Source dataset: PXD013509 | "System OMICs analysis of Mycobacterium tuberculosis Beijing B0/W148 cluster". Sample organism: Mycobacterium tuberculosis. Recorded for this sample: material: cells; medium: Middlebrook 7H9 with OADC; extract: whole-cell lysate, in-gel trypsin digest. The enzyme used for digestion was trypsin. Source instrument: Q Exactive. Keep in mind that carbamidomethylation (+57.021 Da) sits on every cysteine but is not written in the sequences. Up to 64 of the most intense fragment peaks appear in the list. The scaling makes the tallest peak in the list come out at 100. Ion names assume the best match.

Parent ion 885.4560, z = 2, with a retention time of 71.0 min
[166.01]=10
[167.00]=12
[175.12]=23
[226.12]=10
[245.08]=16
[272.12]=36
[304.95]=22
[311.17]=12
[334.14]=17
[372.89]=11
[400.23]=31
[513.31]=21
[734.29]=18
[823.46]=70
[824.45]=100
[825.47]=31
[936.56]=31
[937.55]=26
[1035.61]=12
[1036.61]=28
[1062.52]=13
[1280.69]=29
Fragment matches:
175.12 y1
400.23 y3
513.31 y4
824.45 y7
937.55 y8
1036.61 y9
1280.69 y11
272.12 b3
734.29 b7
226.12 int. PQ
245.08 int. DE
334.14 int. FAD
Top hit: DGVFADEVIPVN(deam)IPQR, probability 95%
Elemental formula: C79H124N20O26; Calculated mass: 1768.8996 Da; Precursor error: -1.2 ppm; Backbone bonds with an ion: 8 of 15; Source protein: Probable acetyl-CoA acetyltransferase (fadA4, P9WG69); Species: Mycobacterium tuberculosis; Measured neutral mass: 1768.897 Da